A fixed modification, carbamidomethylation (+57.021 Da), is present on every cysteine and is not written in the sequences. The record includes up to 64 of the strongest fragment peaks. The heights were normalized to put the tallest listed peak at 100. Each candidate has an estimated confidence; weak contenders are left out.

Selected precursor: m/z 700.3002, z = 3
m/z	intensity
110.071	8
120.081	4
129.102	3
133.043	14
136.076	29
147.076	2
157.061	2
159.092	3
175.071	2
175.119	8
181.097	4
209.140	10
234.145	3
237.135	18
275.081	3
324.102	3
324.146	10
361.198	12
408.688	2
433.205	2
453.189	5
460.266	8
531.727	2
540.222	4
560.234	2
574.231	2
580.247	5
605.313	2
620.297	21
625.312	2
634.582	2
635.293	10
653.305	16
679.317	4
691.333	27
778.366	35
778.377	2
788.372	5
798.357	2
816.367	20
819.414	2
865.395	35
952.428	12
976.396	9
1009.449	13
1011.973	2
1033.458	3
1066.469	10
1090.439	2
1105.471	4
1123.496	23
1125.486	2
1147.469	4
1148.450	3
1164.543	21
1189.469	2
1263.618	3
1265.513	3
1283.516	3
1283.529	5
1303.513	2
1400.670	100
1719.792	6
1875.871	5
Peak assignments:
| m/z | ion |
|---|---|
| 175.119 | y1 |
| 361.198 | y2 |
| 460.266 | y3 |
| 620.297 | y4 |
| 691.333 | y5 |
| 778.366 | y6 |
| 865.395 | y7 |
| 433.205 | y7++ |
| 952.428 | y8 |
| 1009.449 | y9 |
| 1066.469 | y10 |
| 1123.496 | y11 |
| 1283.529 | y12 |
| 324.146 | b2 |
| 453.189 | b3 |
| 540.222 | b4 |
| 653.305 | b5 |
| 816.367 | b6 |
| 408.688 | b6++ |
| 976.396 | b7 |
| 1090.439 | b9 |
| 1147.469 | b10 |
| 574.231 | b10++ |
| 1265.513 | y12-H2O |
| 635.293 | b5-H2O |
| 798.357 | b6-H2O |
| 1303.513 | b12-H2O |
| 625.312 | a5 |
| 788.372 | a6 |
| 147.076 | internal-SS-CO |
| 157.061 | internal-SS-H2O |
| 175.071 | internal-SS |
| 275.081 | internal-CGG |
| 324.102 | internal-YC |
| 110.071 | imm. H |
| 133.043 | imm. C(cam) |
| 136.076 | imm. Y |
| 159.092 | imm. W |
Possible identities: {"WHESIYCGGGSSSACVWR": "98%"}
Modified residues: only the fixed ones
Calculated mass: 2097.8785 Da
Mass error: +0.1 ppm
Intensity explained: 63%
Source protein: Oxysterol-binding protein-related protein 3 (OSBPL3, Q9H4L5)
Protein positions: 754-771
Organism: Homo sapiens
Residues the ladder does not order: W1-H2

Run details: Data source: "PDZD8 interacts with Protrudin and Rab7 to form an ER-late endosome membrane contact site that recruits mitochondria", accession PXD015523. The sample under study is from Homo sapiens. The digesting enzyme was trypsin. Run on Q Exactive Plus. These are deconvoluted peaks, so an ion of higher charge, the precursor included, can appear at its 1+ m/z.